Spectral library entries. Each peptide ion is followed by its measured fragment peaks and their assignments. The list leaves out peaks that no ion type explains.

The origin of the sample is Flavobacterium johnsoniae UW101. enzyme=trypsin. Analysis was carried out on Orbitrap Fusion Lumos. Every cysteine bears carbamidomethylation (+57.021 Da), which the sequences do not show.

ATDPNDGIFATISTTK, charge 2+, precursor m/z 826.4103
1) 145.096|66 "a2+"
2) 147.111|158 "y1+"
3) 155.081|254 "b2-H2O+"
4) 173.092|106 "b2+"
5) 184.107|111 "int. PN-CO"
6) 212.102|473 "int. PN"
7) 248.160|168 "y2+"
8) 270.107|186 "b3-H2O+"
9) 288.118|93 "b3+"
10) 302.149|84 "int. FAT-H2O"
11) 320.158|85 "int. FAT"
12) 327.129|610 "int. DPN"
13) 349.207|229 "y3+"
14) 384.149|211 "int. PNDG"
15) 418.227|125 "y4-H2O+"
16) 436.238|457 "y4+"
17) 497.234|116 "int. PNDGI"
18) 549.320|159 "y5+"
19) 650.369|390 "y6+"
20) 671.265|81 "b7+"
21) 682.853|89 "y13++"
22) 721.407|387 "y7+"
23) 868.474|1000 "y8+"
24) 981.561|106 "y9+"
25) 1038.574|154 "y10+"
26) 1153.604|296 "y11+"
27) 1347.679|92 "y13-NH3+"
P(correct): 99%

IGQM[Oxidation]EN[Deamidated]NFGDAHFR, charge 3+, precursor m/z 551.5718
1) 171.112|70 "b2+"
2) 175.118|175 "y1+"
3) 186.086|158 "int. GQ"
4) 230.075|36 "int. N[Deamidated]N"
5) 230.125|111 "y3++"
6) 249.089|36 "int. M[Oxidation]E-CO"
7) 259.073|129 "int. M[Oxidation]E-H2O"
8) 265.644|160 "y4++"
9) 277.083|77 "int. M[Oxidation]E"
10) 299.169|107 "b3+"
11) 322.185|323 "y2+"
12) 323.158|43 "y5++"
13) 333.121|57 "int. GQM[Oxidation]"
14) 351.667|109 "y6++"
15) 381.148|34 "int. GDAH"
16) 392.110|47 "int. M[Oxidation]EN[Deamidated]"
17) 425.202|99 "y7++"
18) 442.219|32 "y3-NH3+"
19) 446.205|50 "b4+"
20) 459.244|326 "y3+"
21) 482.222|46 "y8++"
22) 506.151|45 "int. M[Oxidation]EN[Deamidated]N"
23) 513.254|42 "y4-NH3+"
24) 530.280|618 "y4+"
25) 539.736|41 "y9++"
26) 595.251|88 "y10-H2O++"
27) 604.257|57 "y10++"
28) 645.306|326 "y5+"
29) 645.776|36 "y11-CH4SO++"
30) 669.262|48 "y11-NH3++"
31) 677.774|76 "y11++"
32) 685.302|53 "y6-NH3+"
33) 690.272|50 "b6+"
34) 702.327|1000 "y6+"
35) 738.312|59 "y13-CH4SO++"
36) 770.313|43 "y13++"
37) 787.289|68 "b7-NH3+"
38) 804.313|107 "b7+"
39) 849.394|367 "y7+"
40) 963.437|206 "y8+"
41) 1061.436|32 "y9-NH3+"
42) 1078.461|218 "y9+"
43) 1207.503|168 "y10+"
44) 1290.540|48 "y11-CH4SO+"
P(correct): 99%

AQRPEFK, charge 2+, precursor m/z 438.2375
1) 112.086|23 "imm R-NH3"
2) 120.080|324 "imm F"
3) 129.101|543 "y1-H2O+"
4) 130.085|313 "y1-NH3+"
5) 147.112|391 "y1+"
6) 183.075|65 "b2-NH3+"
7) 200.102|74 "b2+"
8) 227.101|64 "int. PE"
9) 254.160|25 "int. RP"
10) 276.169|62 "y2-H2O+"
11) 277.153|25 "y2-NH3+"
12) 291.651|22 "b5++"
13) 294.180|323 "y2+"
14) 328.207|32 "a3+"
15) 339.175|20 "b3-NH3+"
16) 356.202|257 "b3+"
17) 374.170|23 "int. PEF"
18) 383.203|23 "int. RPE"
19) 393.715|25 "y6-H2O++"
20) 394.207|29 "y6-NH3++"
21) 402.720|33 "y6++"
22) 405.211|23 "y3-H2O+"
23) 453.254|47 "b4+"
24) 511.260|43 "int. QRPE"
25) 520.273|84 "y4+"
26) 554.301|414 "a5+"
27) 565.270|37 "b5-NH3+"
28) 582.296|1000 "b5+"
29) 658.367|24 "y5-H2O+"
30) 659.350|55 "y5-NH3+"
31) 676.374|140 "y5+"
32) 701.368|343 "a6+"
33) 729.363|195 "b6+"
34) 786.424|41 "y6-H2O+"
35) 787.409|35 "y6-NH3+"
36) 804.431|58 "y6+"
P(correct): 99%

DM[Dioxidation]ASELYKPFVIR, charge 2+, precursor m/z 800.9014
1) 136.075|33 "imm Y"
2) 159.076|27 "int. AS"
3) 175.118|181 "y1+"
4) 199.070|28 "int. SE-H2O"
5) 217.081|55 "int. SE"
6) 217.133|25 "int. PF-CO"
7) 235.074|25 "int. M[Dioxidation]A"
8) 243.133|21 "int. EL"
9) 245.128|91 "int. PF"
10) 251.069|200 "a2+"
11) 270.107|58 "int. ASE-H2O"
12) 271.175|34 "y2-NH3+"
13) 279.063|853 "b2+"
14) 288.118|54 "int. ASE"
15) 288.202|61 "y2+"
16) 292.165|72 "int. YK"
17) 322.106|29 "a3+"
18) 330.165|78 "int. SEL"
19) 332.090|34 "b3-H2O+"
20) 344.195|140 "int. PFV"
21) 350.100|380 "b3+"
22) 370.243|24 "y3-NH3+"
23) 387.270|45 "y3+"
24) 401.202|25 "int. ASEL"
25) 419.121|204 "b4-H2O+"
26) 437.132|102 "b4+"
27) 457.279|38 "int. PFVI"
28) 472.290|24 "int. KPFV"
29) 534.338|47 "y4+"
30) 548.163|200 "b5-H2O+"
31) 566.174|86 "b5+"
32) 582.840|24 "y9++"
33) 614.364|98 "y5-NH3+"
34) 626.356|36 "y10++"
35) 631.390|1000 "y5+"
36) 651.263|23 "a6+"
37) 661.247|36 "b6-H2O+"
38) 661.875|35 "y11++"
39) 679.257|54 "b6+"
40) 742.460|41 "y6-NH3+"
41) 743.388|24 "y12++"
42) 759.484|490 "y6+"
43) 905.520|43 "y7-NH3+"
44) 922.546|813 "y7+"
45) 1018.602|29 "y8-NH3+"
46) 1035.629|490 "y8+"
47) 1146.660|32 "y9-H2O+"
48) 1147.654|36 "y9-NH3+"
49) 1164.671|263 "y9+"
50) 1233.690|24 "y10-H2O+"
51) 1234.683|25 "y10-NH3+"
52) 1251.701|281 "y10+"
53) 1322.738|148 "y11+"
P(correct): 90%

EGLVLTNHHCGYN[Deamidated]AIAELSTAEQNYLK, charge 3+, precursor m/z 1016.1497
1) 169.060|188 "b2-H2O+"
2) 185.127|98 "int. AI"
3) 187.070|541 "b2+"
4) 201.086|193 "int. AE"
5) 243.108|90 "int. QN"
6) 260.195|148 "y2+"
7) 270.180|92 "int. GLV"
8) 272.159|138 "a3+"
9) 282.143|157 "b3-H2O+"
10) 300.154|1000 "b3+"
11) 314.170|141 "int. IAE"
12) 371.227|200 "a4+"
13) 381.211|209 "b4-H2O+"
14) 389.165|113 "int. NHH"
15) 391.196|96 "int. NYL"
16) 399.221|215 "b4+"
17) 406.170|96 "int. QNY"
18) 423.258|183 "y3+"
19) 537.301|302 "y4+"
20) 665.358|275 "y5+"
21) 691.316|159 "b12++"
22) 739.824|209 "b13-H2O++"
23) 740.325|246 "b13-H2O++ 13C"
24) 748.829|276 "b13++"
25) 775.342|225 "b14-H2O++"
26) 784.347|316 "b14++"
27) 794.400|257 "y6+"
28) 840.888|157 "b15++"
29) 865.438|330 "y7+"
30) 940.929|100 "b17++"
31) 966.482|289 "y8+"
32) 983.499|96 "b9-H2O+"
33) 1001.510|118 "b9+"
34) 1053.514|727 "y9+"
35) 1166.597|331 "y10+"
36) 1295.638|214 "y11+"
37) 1366.673|344 "y12+"
38) 1381.618|163 "b12+"
39) 1479.761|105 "y13+"
40) 1496.652|100 "b13+"
41) 1550.789|116 "y14+"
P(correct): 99%